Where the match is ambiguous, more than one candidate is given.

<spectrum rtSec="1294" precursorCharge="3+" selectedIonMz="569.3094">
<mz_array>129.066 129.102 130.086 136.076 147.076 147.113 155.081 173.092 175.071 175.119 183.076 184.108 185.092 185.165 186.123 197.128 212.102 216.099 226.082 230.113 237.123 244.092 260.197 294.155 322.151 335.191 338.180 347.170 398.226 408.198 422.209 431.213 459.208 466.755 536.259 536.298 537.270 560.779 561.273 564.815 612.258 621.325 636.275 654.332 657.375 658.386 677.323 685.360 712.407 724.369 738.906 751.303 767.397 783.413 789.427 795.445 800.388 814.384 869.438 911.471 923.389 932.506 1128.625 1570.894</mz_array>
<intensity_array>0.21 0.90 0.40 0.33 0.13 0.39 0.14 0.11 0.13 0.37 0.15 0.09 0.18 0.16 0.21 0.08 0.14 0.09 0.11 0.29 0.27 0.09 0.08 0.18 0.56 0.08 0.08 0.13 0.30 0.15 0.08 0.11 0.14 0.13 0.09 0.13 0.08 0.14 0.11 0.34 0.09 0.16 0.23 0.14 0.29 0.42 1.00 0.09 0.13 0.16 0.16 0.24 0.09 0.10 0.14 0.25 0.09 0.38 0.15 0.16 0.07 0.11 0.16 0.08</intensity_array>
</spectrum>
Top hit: GATYGKPVHHGVNQIK
Confidence in the match: high
Cleavages seen: 10 of 15 | From protein: Ribosomal protein L15 (RPL15, A0A671W7R3) | Protein positions: 78-93 | Species: Sparus aurata | Residues whose order the peaks leave open: G1-A2, G5-K6, G11-Q14
Annotated peaks:
m/z 129.066: b2
m/z 129.102: y1-H2O
m/z 130.086: y1-NH3
m/z 136.076: immonium Y
m/z 147.113: y1
m/z 212.102: b3-H2O
m/z 230.113: b3
m/z 260.197: y2
m/z 294.155: int(HGV)
m/z 338.180: b7++
m/z 398.226: y7++
m/z 408.198: int(HGVN)
m/z 431.213: int(VHHG)
m/z 466.755: y8++
m/z 561.273: b6-NH3
m/z 564.815: y10++
m/z 657.375: y12++
m/z 658.386: y6
m/z 738.906: y13++
m/z 789.427: y14++
m/z 795.445: y7
m/z 911.471: b9
m/z 932.506: y8
m/z 1128.625: y10

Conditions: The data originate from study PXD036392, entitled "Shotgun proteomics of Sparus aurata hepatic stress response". Sampled organism(s): Sparus aurata. Label-free shotgun proteomics of gilthead seabream liver to characterise the hepatic stress response. Three separate trials (overcrowding, repeated net handling with air exposure, and hypoxia) each compared a control group with a challenged group in triplicate tanks, with two fish sampled per tank. Sample conditions: material: liver; trial: overcrowding; time: 54 days. Peptides were produced with trypsin as the protease. Spectra from Q Exactive.